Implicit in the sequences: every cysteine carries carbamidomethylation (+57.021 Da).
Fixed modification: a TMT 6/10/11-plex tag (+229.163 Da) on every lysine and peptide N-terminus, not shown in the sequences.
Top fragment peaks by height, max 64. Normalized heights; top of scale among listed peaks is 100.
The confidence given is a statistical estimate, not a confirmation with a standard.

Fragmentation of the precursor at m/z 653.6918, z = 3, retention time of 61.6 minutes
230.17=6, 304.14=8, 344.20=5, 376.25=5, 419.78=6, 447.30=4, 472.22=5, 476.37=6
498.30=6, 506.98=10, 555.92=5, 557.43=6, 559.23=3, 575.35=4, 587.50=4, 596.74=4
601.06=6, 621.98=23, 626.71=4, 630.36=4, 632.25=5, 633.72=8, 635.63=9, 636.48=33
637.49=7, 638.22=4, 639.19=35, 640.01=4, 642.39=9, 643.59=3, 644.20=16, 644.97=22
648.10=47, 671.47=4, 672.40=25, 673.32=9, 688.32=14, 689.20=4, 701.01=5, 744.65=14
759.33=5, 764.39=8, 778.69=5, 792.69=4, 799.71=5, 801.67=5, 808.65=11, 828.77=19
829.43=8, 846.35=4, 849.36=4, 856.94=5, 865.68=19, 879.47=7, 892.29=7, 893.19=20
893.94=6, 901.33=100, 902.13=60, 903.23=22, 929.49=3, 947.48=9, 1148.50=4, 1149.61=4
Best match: NQSEASTPSRPQAK
Probability correct: 99%
Modified residues: only the fixed ones
Precursor error: -2.6 ppm
Matched intensity: 36%
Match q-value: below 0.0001
From protein: Epiplakin 1 (Eppk1, A0A8I6AHY5)
Taxon: Rattus norvegicus
Observed mass: 1958.054 Da
Fragment assignments:
b1 344.20
y1 376.25
y2 447.30
b2 472.22
y7 2+ 506.98
b3 559.23
y3 575.35
y9 2+ 601.06
y10 2+ 636.48
b10 2+ 644.20
prec-H2O 3+ 648.10
y4 672.40
y4 13C 673.32
b4 688.32
b4 13C 689.20
y11 2+ 701.01
y12 2+ 744.65
b5 759.33
y13 2+ 808.65
y5 828.77
b6-NH3 829.43
b6 846.35
b7-H2O 929.49
b7 947.48

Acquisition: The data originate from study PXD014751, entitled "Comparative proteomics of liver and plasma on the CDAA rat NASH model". The sample is from Rattus norvegicus. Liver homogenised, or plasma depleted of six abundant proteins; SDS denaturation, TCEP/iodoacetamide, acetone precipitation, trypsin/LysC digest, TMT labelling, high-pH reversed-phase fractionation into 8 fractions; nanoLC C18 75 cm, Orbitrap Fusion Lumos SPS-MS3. The sample: strain: Han Wistar (RjHan:WI); time: 12 weeks on diet; diet: CDAA and CSAA animals mixed in one TMT plex. Proteins were digested with trypsin. Spectra were recorded on Orbitrap Fusion Lumos using CID fragmentation. MS2 resolution: low (0.5 m/z tolerance).